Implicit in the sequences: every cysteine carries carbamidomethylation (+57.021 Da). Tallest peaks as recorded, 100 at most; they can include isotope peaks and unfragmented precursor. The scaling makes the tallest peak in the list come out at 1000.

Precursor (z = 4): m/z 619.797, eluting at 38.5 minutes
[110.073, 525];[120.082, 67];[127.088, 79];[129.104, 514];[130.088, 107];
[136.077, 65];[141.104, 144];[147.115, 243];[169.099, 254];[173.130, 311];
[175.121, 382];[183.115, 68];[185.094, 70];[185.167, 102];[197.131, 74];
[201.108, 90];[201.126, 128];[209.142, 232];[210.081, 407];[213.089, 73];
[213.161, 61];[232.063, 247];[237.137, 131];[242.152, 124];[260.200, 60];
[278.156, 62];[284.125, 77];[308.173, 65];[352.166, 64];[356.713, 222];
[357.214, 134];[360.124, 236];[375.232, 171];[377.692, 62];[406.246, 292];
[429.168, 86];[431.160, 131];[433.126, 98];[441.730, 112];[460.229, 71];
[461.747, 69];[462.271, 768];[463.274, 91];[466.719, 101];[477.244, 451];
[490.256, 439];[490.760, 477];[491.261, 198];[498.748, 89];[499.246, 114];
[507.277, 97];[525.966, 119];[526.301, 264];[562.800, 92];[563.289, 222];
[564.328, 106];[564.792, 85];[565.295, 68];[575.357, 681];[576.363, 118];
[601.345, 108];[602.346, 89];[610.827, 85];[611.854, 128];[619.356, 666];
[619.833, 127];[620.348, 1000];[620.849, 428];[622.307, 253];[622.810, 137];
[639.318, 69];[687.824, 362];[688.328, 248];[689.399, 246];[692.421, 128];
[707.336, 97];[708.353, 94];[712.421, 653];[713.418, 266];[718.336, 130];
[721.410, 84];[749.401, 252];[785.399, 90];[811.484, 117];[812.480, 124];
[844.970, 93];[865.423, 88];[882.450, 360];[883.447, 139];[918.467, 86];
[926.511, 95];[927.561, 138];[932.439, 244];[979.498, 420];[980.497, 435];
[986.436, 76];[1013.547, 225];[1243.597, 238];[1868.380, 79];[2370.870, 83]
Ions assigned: 110.073: imm(H), 173.130: a2, 175.121: y1, 183.115: b2-H2O, 201.126: b2, 284.125: int. DPA, 352.166: int. DVH, 356.713: y6^2, 357.214: y6^2 M+1, 406.246: y7^2, 431.160: int. DPAM(+15.99), 433.126: int. DDSD, 462.271: y4, 463.274: y4 M+1, 499.246: b9-H2O^2, 507.277: y9^2, 564.792: y10^2, 565.295: y10^2 M+1, 575.357: y5, 576.363: y5 M+1, 622.307: y11^2, 622.810: y11^2 M+1, 712.421: y6, 713.418: y6 M+1, 811.484: y7, 926.511: y8, 1013.547: y9, 1243.597: y11
Best candidate: SLHHTQVDPAM(+15.99)DDSDVHISSLR
Certainty: almost certain, 99%
PTMs: oxidation on M11; Monoisotopic mass: 2475.1449 Da; Bonds covered: 10 of 21; Protein's organism: Homo sapiens; Measured neutral mass: 2475.159 Da; Residues whose order the peaks leave open: S1-L2, H3-M11, S19-L21

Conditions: The sample under study is from Homo sapiens. The enzyme used for digestion was trypsin. The spectra were recorded with HCD fragmentation.